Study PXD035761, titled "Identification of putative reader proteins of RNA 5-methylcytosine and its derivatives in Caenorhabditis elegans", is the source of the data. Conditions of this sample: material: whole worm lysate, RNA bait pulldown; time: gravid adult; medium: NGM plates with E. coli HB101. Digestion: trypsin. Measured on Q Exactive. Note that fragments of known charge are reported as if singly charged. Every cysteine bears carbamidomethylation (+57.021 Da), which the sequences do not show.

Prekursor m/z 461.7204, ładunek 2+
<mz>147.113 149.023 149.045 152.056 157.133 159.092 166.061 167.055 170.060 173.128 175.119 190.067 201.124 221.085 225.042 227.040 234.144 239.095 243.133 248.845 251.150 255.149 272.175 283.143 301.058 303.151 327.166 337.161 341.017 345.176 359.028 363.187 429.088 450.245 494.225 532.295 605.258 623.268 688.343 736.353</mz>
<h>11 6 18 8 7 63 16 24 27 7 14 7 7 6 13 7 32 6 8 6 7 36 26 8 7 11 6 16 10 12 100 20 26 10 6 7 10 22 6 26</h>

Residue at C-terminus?
The residue is lysine (K).

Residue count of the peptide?
It has 7 residues.

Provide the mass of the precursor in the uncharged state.
921.426 Da, i.e. (m/z − 1.00728) × 2.

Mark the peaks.
ion	m/z
y1	147.113
y2	234.144
y3	363.187
y4	494.225
y5	623.268
y6	736.353
y3-H2O	345.176
y5-H2O	605.258
a2	272.175
imm. W	159.092

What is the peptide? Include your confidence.
WLEMESK
Confidence in the match: 0.99

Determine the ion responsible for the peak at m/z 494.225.
The identity of the m/z 494.225 peak is y4: the last 4 residues (MESK), charge 1+.

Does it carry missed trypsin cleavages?
Zero missed sites.

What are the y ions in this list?
y1, y2, y3, y4, y5 and y6.